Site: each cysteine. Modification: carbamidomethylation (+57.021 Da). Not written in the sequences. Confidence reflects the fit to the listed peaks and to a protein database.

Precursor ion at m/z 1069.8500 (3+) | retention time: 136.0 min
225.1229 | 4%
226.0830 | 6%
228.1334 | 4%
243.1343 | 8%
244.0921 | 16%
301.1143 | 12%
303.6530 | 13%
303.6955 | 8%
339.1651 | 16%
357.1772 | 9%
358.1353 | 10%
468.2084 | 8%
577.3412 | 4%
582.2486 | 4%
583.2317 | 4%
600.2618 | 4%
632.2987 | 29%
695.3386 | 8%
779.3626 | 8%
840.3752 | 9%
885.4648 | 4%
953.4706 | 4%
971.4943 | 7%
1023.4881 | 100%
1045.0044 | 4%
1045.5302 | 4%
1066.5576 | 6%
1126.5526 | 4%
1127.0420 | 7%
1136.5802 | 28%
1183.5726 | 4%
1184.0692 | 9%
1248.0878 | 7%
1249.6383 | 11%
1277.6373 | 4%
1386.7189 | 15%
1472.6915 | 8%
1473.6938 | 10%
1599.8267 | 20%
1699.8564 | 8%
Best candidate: ELNENIENYFGDAVGGVHLLPFFPSTGDR
Chance of being right: 0.99
Modified residues: none; Chemical formula: C145H211N37O46; Theoretical neutral mass: 3206.5309 Da; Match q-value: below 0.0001; Protein match: Sucrose phosphorylase (gtfA, P10249); Species: Streptococcus mutans; Residues whose order the peaks leave open: E1-L2, E4-N5, Y9-F10, G11-D12, A13-V14, G15-V17, P21-F22, P24-R29
Fragment matches:
mz,ion
632.2987,y6
779.3626,y7
1023.4881,y9
1136.5802,y10
1249.6383,y11
1386.7189,y12
1599.8267,y15
885.4648,y17++
971.4943,y19++
1126.5526,y21++
1183.5726,y22++
1248.0878,y23++
243.1343,b2
357.1772,b3
600.2618,b5
225.1229,b2-H2O
339.1651,b3-H2O
468.2084,b4-H2O
582.2486,b5-H2O
583.2317,b5-NH3
695.3386,b6-H2O
226.0830,int NE-H2O
228.1334,int LN
244.0921,int NE
358.1353,int NEN
1184.0692,y22++ iso1

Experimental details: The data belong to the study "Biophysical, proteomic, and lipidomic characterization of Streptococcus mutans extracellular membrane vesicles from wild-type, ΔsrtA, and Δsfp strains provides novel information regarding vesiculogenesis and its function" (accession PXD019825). Species sampled: Streptococcus mutans serotype C. For digestion, trypsin was used. The experiment used Q Exactive HF as its mass spectrometer.